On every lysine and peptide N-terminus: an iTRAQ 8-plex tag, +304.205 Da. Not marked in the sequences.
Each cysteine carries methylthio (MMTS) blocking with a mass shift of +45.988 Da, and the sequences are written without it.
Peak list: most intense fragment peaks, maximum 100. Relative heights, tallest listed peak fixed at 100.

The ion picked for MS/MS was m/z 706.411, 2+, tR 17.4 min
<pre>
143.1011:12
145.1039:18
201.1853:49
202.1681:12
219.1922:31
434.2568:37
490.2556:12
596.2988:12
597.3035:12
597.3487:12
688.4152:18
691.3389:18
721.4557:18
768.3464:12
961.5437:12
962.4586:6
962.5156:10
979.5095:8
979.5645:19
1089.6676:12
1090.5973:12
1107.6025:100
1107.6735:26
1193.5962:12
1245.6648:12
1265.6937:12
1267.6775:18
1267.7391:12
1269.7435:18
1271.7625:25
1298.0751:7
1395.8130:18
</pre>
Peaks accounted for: 721.4557 is y3 | 434.2568 is b1 | 961.5437 is y6-NH3
Top candidate: EDAANRK
Probability: 0.85
Modifications: only the fixed ones
Bonds covered: 2 of 6
Observed mass: 1410.807 Da

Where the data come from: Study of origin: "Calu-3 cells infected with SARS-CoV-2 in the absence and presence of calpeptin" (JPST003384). Taxonomy: Homo sapiens. Recorded for this sample: strain: Calu-3; material: cells. The sample was digested using trypsin. Which instrument? TripleTOF 5600.